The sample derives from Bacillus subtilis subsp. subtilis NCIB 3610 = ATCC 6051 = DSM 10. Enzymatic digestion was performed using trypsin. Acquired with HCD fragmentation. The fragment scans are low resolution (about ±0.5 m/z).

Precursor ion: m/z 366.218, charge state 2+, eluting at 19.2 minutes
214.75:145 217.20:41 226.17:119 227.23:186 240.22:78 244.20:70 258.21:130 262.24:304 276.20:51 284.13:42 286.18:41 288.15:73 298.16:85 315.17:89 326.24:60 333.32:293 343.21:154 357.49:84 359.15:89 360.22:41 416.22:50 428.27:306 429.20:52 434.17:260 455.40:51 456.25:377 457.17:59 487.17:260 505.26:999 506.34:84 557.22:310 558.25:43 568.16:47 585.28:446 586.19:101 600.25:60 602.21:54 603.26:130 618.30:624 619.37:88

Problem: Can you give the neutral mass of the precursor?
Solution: It is 730.421 Da, since (m/z − 1.00728) × 2 gives that value.

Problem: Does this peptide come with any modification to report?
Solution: None.

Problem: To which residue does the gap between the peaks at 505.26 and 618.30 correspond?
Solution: The gap is 113.04, which matches leucine or isoleucine (L/I), residue mass 113.08.

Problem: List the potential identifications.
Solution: ILATADK
Conf.: 99%

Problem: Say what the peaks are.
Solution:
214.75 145 ?
217.20 41 ?
226.17 119 ?
227.23 186 b2
240.22 78 ?
244.20 70 ?
258.21 130 ?
262.24 304 y2
276.20 51 ?
284.13 42 ?
286.18 41 ?
288.15 73 ?
298.16 85 b3
315.17 89 y3-H2O
326.24 60 ?
333.32 293 ?
343.21 154 ?
357.49 84 p-H2O++
359.15 89 ?
360.22 41 ?
416.22 50 y4-H2O
428.27 306 ?
429.20 52 ?
434.17 260 y4
455.40 51 ?
456.25 377 ?
457.17 59 ?
487.17 260 ?
505.26 999 y5
506.34 84 y5 13C
557.22 310 ?
558.25 43 ?
568.16 47 ?
585.28 446 b6
586.19 101 b6 13C
600.25 60 y6-H2O
602.21 54 ?
603.26 130 ?
618.30 624 y6
619.37 88 y6 13C

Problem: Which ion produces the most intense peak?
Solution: The signal at m/z 505.26 is annotated y5: the last 5 residues (ATADK), charge 1+.

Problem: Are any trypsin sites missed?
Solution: The peptide contains none.